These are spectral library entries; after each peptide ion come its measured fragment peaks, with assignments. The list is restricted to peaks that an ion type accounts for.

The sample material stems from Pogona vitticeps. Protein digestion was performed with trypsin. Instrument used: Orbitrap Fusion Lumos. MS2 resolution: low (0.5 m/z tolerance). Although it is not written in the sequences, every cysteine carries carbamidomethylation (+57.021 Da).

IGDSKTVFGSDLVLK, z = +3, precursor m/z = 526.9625
171.14|4.6% b2
260.29|8.4% y2
359.31|4.6% y3
373.22|4.9% b4
444.26|4.3% b9-H2O++
453.25|4.7% b9++
472.33|10.8% y4
570.46|6.5% y5-NH3
587.37|7.0% y5
603.96|10.8% y11++
647.58|18.1% y12++
674.39|9.7% y6
683.45|4.5% b7-H2O
701.40|11.5% b7
705.06|15.8% y13++
724.58|11.4% y14-H2O++
731.52|36.3% y7
733.62|100.0% y14++
878.49|39.9% y8
977.58|18.0% y9
1060.65|4.7% y10-H2O
1078.63|32.6% y10
1107.52|7.0% b11
1206.63|8.0% y11
1319.77|4.1% b13
Match confidence: 99%

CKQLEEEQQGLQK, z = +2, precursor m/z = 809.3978
257.15|6.3% y2-H2O
258.21|11.8% y2-NH3
271.12|20.8% b2-H2O
275.20|8.9% y2
289.18|32.8% b2
388.27|4.5% y3
399.23|3.9% b3-H2O
400.30|5.8% b3-NH3
417.22|29.5% b3
445.31|19.1% y4
513.37|5.5% b4-NH3
530.27|11.8% b4
573.41|12.1% y5
615.98|8.8% b10++
641.41|3.9% b5-H2O
656.40|6.6% y11-H2O++
659.41|11.9% b5
683.39|4.1% y6-H2O
684.37|8.9% y6-NH3
701.40|15.2% y6
729.62|14.9% y12++
788.49|8.6% b6
800.68|55.1% precursor-H2O++
830.48|22.2% y7
917.59|7.1% b7
942.54|8.1% y8-NH3
959.48|46.1% y8
1027.55|5.6% b8-H2O
1045.46|9.7% b8
1070.55|13.8% y9-H2O
1088.55|75.1% y9
1155.63|6.0% b9-H2O
1173.62|11.1% b9
1183.63|9.7% y10-H2O
1201.63|100.0% y10
1230.61|7.3% b10
1311.71|17.1% y11-H2O
1312.65|52.1% y11-NH3
1329.70|74.0% y11
1343.69|18.2% b11
1471.72|8.3% b12
Match confidence: 99%